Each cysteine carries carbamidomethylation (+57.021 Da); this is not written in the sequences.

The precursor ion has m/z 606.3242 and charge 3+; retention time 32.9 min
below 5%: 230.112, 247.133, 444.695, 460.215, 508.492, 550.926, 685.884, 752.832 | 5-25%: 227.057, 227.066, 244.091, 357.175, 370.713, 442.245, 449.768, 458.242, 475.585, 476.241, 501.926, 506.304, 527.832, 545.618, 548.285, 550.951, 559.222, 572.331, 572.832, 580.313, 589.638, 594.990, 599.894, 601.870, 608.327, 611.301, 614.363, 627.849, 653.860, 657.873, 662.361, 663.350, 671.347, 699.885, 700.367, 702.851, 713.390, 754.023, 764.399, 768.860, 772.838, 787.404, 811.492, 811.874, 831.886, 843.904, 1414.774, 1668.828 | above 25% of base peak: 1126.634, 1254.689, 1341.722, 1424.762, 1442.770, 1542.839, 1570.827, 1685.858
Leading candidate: RGGLVRTASLDQSTQDL
Certainty: 0.99
Chemical formula: C74H129N25O28
Monoisotopic mass: 1815.9439 Da
Neutral mass: 1815.951 Da
Cleavage: one end was not made by the enzyme
Explained peaks: y4 at 476.241, b8 at 811.492, b9^2 at 449.768, b10^2 at 506.304, b11 at 1126.634, b12 at 1254.689, b12^2 at 627.849, b13 at 1341.722, b14 at 1442.770, b15 at 1570.827, b16 at 1685.858, y3-H2O at 357.175, b13-H2O^2 at 662.361, b14-H2O at 1424.762, b16-NH3 at 1668.828, a14 at 1414.774, a15 at 1542.839, int. TQ at 230.112, int. DQ at 244.091

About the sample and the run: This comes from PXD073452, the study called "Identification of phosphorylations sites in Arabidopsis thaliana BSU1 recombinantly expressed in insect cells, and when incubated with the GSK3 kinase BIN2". Species: Arabidopsis thaliana. The study maps in vitro phosphorylation sites of the Arabidopsis phosphatase BSU1 (Kelch domain, phosphatase domain and full-length protein) expressed in baculovirus-infected insect cells. The proteins were analysed alone (control) or after incubation with the GSK3 kinase BIN2 expressed in E. coli, with ATP and MgCl2. Recombinant proteins run on SDS-PAGE, Coomassie-stained bands excised and digested with trypsin or chymotrypsin; nano-LC C18 reversed-phase separation with data-dependent MS/MS on a timsTOF Pro (PASEF) or Orbitrap Fusion (HCD, ion trap MS2). The sample was digested using chymotrypsin.